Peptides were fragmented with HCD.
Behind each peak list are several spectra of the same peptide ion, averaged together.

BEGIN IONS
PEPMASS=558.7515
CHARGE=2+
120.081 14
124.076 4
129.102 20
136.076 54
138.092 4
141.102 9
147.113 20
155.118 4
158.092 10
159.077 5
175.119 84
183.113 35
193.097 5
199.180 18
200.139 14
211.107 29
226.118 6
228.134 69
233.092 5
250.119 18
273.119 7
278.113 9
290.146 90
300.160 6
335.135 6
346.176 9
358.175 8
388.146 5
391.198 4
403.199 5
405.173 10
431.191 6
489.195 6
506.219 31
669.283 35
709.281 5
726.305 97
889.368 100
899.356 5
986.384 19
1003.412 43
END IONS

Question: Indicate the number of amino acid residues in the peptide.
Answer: A total of 9 residues.

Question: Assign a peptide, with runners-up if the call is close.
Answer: INYGYTDDR
Match confidence: 0.99

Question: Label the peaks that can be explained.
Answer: 889.368: y7, 726.305: y6, 290.146: y2, 175.119: y1, 228.134: b2, 136.076: immonium Y, 1003.412: y8, 669.283: y5, 506.219: y4, 211.107: b2-NH3, 986.384: y8-NH3, 250.119: internal-NY-CO, 200.139: a2, 158.092: y1-NH3, 405.173: y3, 278.113: internal-NY, 273.119: y2-NH3, 431.191: b4-NH3, 489.195: y4-NH3, 335.135: internal-NYG, 709.281: y6-NH3, 388.146: y3-NH3, 391.198: b3

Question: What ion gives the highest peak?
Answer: m/z 889.368 is labelled y7, which refers to the last 7 residues (YGYTDDR), charge 1+.

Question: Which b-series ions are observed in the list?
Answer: b2 and b3.